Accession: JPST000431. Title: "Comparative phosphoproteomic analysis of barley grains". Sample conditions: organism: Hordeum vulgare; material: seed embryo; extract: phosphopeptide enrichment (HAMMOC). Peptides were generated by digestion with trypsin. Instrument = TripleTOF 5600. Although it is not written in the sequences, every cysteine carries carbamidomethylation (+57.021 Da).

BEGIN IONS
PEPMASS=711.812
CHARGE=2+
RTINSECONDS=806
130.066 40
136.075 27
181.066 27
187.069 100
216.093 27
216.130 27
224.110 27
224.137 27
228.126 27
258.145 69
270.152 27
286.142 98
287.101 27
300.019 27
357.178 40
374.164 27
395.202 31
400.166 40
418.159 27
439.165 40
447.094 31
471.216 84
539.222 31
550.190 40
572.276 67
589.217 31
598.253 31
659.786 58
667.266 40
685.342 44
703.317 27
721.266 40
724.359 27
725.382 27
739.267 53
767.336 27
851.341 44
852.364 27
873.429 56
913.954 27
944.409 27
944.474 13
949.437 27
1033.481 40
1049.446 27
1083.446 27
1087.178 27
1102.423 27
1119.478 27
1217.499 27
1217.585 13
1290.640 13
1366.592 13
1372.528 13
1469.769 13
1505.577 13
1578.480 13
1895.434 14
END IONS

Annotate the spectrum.
mz,ion
851.34,y9
187.07,b2 +DA
286.14,b3 +V
357.18,b4 +A
471.22,b5 +N
572.28,b6 +T
685.34,b7 +L
873.43,b9 +GM
418.16,y4-18
1119.48,y12-18
724.36,b8-18
258.15,a3
287.10,internal GDN

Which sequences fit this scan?
DAVANTLGMGGDNTS - confident, 99%

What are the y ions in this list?
y9.

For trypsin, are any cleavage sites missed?
Missed sites: 0.

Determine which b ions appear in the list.
b2, b3, b4, b5, b6, b7 and b9.

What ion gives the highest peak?
Ion b2 is the peak at m/z 187.069: the first 2 residues (DA), charge 1+.